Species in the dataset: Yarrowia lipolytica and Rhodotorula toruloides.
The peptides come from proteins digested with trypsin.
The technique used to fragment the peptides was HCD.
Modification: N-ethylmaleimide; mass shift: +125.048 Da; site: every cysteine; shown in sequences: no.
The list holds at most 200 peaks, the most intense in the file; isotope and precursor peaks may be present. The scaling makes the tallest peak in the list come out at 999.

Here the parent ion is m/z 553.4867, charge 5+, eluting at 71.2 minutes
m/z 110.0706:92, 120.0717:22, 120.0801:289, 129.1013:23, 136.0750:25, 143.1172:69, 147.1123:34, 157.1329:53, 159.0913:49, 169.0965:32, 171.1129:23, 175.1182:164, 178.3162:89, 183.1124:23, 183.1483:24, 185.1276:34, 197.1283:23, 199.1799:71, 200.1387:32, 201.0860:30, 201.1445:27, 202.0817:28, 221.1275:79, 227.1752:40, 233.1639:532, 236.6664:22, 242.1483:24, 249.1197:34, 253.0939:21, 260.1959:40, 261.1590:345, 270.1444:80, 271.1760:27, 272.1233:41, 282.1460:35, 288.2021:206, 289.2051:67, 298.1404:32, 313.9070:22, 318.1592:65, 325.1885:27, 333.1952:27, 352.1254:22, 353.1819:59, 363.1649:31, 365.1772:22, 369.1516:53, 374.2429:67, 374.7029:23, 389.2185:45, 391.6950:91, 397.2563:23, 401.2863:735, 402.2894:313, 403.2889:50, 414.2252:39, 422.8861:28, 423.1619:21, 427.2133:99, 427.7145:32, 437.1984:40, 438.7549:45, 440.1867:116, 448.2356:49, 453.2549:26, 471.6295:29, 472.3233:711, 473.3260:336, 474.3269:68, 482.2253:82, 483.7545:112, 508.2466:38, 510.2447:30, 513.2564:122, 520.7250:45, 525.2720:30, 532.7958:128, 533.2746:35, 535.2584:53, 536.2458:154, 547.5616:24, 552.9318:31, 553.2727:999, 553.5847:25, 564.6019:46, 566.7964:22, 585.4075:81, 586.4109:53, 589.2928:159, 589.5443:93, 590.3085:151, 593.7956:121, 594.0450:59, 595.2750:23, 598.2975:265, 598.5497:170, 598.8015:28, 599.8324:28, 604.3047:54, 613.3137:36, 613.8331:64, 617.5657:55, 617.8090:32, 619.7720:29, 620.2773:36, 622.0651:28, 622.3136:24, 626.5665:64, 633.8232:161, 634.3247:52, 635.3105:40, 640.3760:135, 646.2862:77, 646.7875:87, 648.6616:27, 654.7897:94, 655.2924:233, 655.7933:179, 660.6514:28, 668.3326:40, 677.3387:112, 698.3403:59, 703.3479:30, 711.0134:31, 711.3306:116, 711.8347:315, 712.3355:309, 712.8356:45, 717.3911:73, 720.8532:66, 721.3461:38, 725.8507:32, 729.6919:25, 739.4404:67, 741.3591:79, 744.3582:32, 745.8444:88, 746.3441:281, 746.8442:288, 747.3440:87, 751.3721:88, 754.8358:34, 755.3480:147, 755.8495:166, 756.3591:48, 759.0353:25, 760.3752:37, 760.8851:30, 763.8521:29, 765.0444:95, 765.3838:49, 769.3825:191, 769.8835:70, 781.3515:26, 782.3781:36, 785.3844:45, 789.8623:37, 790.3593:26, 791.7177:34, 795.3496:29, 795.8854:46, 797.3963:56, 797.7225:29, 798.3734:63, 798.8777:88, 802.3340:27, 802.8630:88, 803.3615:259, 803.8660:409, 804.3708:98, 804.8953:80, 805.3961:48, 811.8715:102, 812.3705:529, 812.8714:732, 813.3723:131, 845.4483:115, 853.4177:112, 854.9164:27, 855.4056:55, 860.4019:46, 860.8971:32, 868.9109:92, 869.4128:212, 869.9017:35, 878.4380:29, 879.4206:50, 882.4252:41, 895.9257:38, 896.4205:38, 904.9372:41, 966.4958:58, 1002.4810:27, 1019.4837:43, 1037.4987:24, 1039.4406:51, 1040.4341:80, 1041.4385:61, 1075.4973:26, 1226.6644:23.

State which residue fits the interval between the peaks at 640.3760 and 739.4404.
Gap 99.0644: valine (V), residue mass 99.0684.

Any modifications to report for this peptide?
None to report.

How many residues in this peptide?
26 residues.

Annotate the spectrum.
m/z 110.0706: immonium H
m/z 120.0801: immonium F
m/z 129.1013: y1-H2O
m/z 147.1123: y1
m/z 233.1639: a2
m/z 260.1959: y2
m/z 261.1590: b2
m/z 272.1233: int PSS
m/z 298.1404: int PAE
m/z 374.2429: b3
m/z 397.2563: y3
m/z 422.8861: y12^3+
m/z 438.7549: y8^2+
m/z 513.2564: y15^3+
m/z 532.7958: y10^2+
m/z 590.3085: y11^2+
m/z 613.8331: b11^2+
m/z 633.8232: y12^2+
m/z 634.3247: y12^2+ M+1
m/z 635.3105: int PAELSH
m/z 640.3760: y6
m/z 660.6514: y19^3+
m/z 668.3326: y13-H2O^2+
m/z 677.3387: y13^2+
m/z 720.8532: y14^2+
m/z 739.4404: y7
m/z 741.3591: y21^3+
m/z 760.3752: y15-H2O^2+
m/z 765.0444: y22^3+
m/z 765.3838: y22^3+ M+1
m/z 769.3825: y15^2+
m/z 769.8835: y15^2+ M+1
m/z 797.3963: y23^3+
m/z 804.8953: y16^2+
m/z 805.3961: y16^2+ M+1
m/z 878.4380: y17^2+
m/z 1226.6644: b11

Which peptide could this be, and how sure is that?
1. FILPAELSHFAPSSSDSTHVGSVHLK	secure, 99%

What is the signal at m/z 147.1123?
mz=147.1123; ion=y1; description=the last residue (K), charge 1+

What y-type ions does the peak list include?
y1, y2, y3, y6, y7, y8, y10, y11, y12, y13, y14, y15, y16, y17, y19, y21, y22 and y23.